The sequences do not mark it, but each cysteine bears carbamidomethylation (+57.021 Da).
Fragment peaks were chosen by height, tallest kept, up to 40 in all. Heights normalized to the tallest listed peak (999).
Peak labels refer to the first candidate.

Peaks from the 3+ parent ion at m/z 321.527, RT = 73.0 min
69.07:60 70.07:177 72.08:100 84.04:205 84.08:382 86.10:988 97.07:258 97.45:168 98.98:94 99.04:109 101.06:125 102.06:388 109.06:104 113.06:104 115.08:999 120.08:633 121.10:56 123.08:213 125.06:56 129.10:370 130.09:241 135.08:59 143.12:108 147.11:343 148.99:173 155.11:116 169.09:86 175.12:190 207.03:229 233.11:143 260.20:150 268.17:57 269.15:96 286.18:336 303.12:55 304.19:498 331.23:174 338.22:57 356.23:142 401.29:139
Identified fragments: 147.11: y1 +K, 260.20: y2 +L, 331.23: y3 +A, 356.23: b3 +KNI, 129.10: y1-H2O, 130.09: y1-NH3, 338.22: b3-H2O, 84.04: imm E-H2O, 84.08: imm K-NH3, 86.10: imm L/I, 102.06: imm E, 120.08: imm F
Matches:
#1 KNIEFALK [95%]
Modified residues: none | Share of listed intensity explained: 45% | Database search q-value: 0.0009 | Residues whose order the peaks leave open: K1-I3, E4-F5

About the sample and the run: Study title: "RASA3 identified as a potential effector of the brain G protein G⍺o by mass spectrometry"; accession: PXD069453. The sample was obtained from Mus musculus. Conditions of this sample: material: whole brain lysate immunoprecipitate; treatment: control IgG IP; extract: gel plug in-gel tryptic digest. The proteins had been digested by trypsin. Instrument: Q Exactive Plus, HCD.